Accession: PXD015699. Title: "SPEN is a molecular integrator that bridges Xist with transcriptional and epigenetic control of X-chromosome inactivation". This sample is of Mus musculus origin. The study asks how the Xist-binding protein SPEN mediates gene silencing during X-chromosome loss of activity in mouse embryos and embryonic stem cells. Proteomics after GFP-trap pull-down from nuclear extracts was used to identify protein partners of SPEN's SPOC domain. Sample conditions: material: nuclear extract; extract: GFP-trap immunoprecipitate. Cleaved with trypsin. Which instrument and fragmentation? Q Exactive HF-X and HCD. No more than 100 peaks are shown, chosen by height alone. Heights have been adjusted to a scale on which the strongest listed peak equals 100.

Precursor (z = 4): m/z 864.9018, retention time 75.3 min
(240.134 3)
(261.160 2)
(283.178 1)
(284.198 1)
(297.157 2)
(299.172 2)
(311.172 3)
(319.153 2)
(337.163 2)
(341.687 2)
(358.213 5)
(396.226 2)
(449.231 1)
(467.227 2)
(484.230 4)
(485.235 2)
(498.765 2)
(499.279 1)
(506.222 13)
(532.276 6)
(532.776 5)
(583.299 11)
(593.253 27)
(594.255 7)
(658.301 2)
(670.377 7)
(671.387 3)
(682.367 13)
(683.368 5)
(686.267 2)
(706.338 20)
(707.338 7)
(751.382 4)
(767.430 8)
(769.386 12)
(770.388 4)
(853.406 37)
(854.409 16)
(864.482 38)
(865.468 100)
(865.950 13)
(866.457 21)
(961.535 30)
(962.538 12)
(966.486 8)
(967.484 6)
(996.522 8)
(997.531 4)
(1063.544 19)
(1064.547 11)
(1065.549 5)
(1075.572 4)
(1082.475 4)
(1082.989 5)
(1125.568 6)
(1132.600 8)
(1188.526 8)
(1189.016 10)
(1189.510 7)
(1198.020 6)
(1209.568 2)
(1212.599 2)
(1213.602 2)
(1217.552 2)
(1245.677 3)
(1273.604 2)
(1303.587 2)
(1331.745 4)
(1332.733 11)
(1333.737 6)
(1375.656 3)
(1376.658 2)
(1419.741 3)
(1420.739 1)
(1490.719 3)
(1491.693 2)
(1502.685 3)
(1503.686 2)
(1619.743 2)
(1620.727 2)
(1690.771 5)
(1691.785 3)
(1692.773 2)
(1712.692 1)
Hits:
  HAQFVVSQVESYDEAKDDDETPIFLSPCMR - 99%
Theoretical neutral mass: 3455.5650 Da
Precursor mass error: +3.8 ppm
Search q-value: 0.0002
Source protein: DNA (cytosine-5)-methyltransferase 1 (Dnmt1, P13864)
Residues: 559-588
Fragment assignments: 261.160: internal IF | 319.153: b3-18 | 337.163: b3 | 341.687: b6(2+) | 358.213: internal PIF | 449.231: b8(2+) | 484.230: b4 | 485.235: b4 M+1 | 498.765: b9(2+) | 506.222: y4 | 532.276: y9(2+) | 532.776: y9(2+) M+1 | 583.299: b5 | 593.253: y5 | 594.255: y5 M+1 | 682.367: b6 | 683.368: b6 M+1 | 706.338: y6 | 707.338: y6 M+1 | 751.382: b7-18 | 853.406: y7 | 854.409: y7 M+1 | 966.486: y8 | 967.484: y8 M+1 | 996.522: b9 | 997.531: b9 M+1 | 1063.544: y9 | 1064.547: y9 M+1 | 1065.549: y9 M+2 | 1082.475: b19(2+) | 1125.568: b10 | 1188.526: b21-18(2+) | 1212.599: b11 | 1213.602: b11 M+1 | 1375.656: b12 | 1376.658: b12 M+1 | 1619.743: b14 | 1690.771: b15 | 1691.785: b15 M+1